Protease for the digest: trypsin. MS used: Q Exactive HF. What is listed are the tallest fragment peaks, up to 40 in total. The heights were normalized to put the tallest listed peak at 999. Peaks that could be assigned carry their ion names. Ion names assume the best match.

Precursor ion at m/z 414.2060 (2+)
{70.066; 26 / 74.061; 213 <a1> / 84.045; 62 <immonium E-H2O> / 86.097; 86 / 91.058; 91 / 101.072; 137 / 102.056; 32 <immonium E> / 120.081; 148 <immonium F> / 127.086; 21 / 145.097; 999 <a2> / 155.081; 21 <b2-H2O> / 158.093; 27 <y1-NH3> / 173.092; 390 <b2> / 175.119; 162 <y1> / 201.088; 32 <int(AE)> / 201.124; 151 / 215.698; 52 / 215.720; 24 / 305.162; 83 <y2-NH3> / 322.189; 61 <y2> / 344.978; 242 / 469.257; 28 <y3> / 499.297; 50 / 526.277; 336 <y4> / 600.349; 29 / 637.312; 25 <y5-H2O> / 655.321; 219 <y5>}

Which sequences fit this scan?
{"TAEGFFR": "99%"}

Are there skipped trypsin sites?
None were missed.

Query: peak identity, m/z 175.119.
Identity of m/z 175.119: y1 - the last residue (R), charge 1+.

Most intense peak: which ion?
That peak, m/z 145.097, is a2: the first 2 residues (TA), charge 1+, minus CO.

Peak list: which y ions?
y1, y2, y3, y4 and y5.